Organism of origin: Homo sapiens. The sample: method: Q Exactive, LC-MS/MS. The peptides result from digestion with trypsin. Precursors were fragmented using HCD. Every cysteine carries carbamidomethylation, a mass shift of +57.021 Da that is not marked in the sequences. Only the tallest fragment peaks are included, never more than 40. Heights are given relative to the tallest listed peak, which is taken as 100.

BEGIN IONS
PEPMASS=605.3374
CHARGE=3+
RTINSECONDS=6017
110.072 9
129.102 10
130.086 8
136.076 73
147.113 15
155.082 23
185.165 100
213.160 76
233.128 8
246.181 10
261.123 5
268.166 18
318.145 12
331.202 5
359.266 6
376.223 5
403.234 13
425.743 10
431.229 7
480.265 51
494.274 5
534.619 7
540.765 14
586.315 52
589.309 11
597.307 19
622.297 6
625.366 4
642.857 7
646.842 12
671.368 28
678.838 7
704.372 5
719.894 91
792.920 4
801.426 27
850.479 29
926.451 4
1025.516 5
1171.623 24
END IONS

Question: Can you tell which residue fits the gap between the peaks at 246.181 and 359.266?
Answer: gap=113.085; residue=leucine or isoleucine (L/I); residue mass=113.084

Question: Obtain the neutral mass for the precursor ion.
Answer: (m/z − 1.00728) × 3 = 1812.990 Da.

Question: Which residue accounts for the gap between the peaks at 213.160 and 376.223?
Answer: The two peaks differ by 163.063; this matches tyrosine (Y), residue mass 163.063.

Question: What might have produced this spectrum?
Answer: VIYPGLPSHPQHELVK (prob. 99%)

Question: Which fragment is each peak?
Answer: 110.072 immonium H, 129.102 y1-H2O, 130.086 y1-NH3, 136.076 immonium Y, 147.113 y1, 155.082 int PG, 185.165 a2, 213.160 b2, 233.128 int YP-CO, 246.181 y2, 261.123 int YP, 268.166 int PGL, 318.145 int YPG, 359.266 y3, 376.223 b3, 425.743 y7++, 431.229 int IYPG, 480.265 y13+++, 494.274 y8++, 534.619 y14+++, 586.315 y10++, 589.309 int PGLPSH, 625.366 y5, 642.857 y11++, 671.368 y12++, 704.372 int PQHELV, 719.894 y13++, 792.920 y14-NH3++, 801.426 y14++, 850.479 y7, 1171.623 y10